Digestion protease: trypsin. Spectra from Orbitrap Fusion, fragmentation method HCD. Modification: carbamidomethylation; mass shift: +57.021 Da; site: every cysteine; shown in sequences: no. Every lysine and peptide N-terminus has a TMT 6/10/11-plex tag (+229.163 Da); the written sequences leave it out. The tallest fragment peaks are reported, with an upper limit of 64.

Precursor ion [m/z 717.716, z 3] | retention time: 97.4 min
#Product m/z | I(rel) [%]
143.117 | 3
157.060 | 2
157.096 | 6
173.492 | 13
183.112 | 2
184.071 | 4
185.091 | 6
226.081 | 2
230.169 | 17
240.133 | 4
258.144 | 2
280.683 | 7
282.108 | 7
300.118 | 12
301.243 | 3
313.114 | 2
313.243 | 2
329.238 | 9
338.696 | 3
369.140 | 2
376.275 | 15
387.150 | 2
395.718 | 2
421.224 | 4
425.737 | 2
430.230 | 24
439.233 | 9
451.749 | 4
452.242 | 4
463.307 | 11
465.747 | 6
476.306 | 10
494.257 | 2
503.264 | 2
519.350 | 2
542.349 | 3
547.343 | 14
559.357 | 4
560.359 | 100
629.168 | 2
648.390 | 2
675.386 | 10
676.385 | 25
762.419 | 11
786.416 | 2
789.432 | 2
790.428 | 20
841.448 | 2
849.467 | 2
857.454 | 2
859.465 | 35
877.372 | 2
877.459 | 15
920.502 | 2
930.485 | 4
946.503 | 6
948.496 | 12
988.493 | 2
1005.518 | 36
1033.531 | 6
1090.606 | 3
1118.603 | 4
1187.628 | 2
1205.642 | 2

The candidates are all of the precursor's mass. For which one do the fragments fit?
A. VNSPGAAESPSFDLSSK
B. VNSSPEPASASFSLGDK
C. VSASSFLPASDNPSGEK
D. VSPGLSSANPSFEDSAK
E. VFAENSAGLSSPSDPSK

Choose E, VFAENSAGLSSPSDPSK. For the b and y ions, the match counts are 3 for A, 2 for B, 2 for C, 2 for D and 19 for E.

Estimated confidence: 99%
Fragment matches: 376.275 [y1], 463.307 [y2], 560.359 [y3], 280.683 [y3^2+], 675.386 [y4], 762.419 [y5], 859.465 [y6], 946.503 [y7], 1033.531 [y8], 329.238 [b1], 476.306 [b2], 547.343 [b3], 676.385 [b4], 790.428 [b5], 877.459 [b6], 948.496 [b7], 1005.518 [b8], 1118.603 [b9], 1205.642 [b10], 542.349 [y3-18], 930.485 [b7-18], 988.493 [b8-17], 1187.628 [b10-18], 301.243 [a1], 519.350 [a3], 648.390 [a4], 849.467 [a6], 920.502 [a7], 1090.606 [a9], 157.096 [internal SP-28], 185.091 [internal SP], 240.133 [internal GLS-18], 258.144 [internal GLS], 282.108 [internal PSD-18], 300.118 [internal PSD], 387.150 [internal SPSD], 230.169 [whole tag]